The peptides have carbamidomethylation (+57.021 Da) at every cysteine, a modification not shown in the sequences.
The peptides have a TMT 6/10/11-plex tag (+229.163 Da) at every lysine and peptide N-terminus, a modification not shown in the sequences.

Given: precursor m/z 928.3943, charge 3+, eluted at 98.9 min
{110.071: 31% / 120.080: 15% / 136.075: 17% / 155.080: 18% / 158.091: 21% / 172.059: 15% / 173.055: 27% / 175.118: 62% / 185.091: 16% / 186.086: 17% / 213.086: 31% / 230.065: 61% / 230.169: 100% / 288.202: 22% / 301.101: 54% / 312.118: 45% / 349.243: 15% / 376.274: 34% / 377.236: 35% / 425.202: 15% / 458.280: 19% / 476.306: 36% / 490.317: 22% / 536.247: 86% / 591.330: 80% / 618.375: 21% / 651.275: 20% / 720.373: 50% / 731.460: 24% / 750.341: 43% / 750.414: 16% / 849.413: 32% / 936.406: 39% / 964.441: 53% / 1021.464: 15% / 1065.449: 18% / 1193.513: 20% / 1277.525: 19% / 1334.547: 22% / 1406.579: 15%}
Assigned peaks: -
Likeliest peptide: not identified
Measured neutral mass: 2782.161 Da

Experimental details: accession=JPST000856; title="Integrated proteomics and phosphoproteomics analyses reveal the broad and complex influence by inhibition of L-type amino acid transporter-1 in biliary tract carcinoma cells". The sample under study is from Homo sapiens. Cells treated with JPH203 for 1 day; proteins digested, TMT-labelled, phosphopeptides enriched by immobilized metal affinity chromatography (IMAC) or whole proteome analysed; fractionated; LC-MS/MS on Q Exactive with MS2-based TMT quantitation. Sample details: strain: HuCCT1; material: biliary tract cancer cells; extract: whole proteome. The peptides come from proteins digested with trypsin. Run on Q Exactive.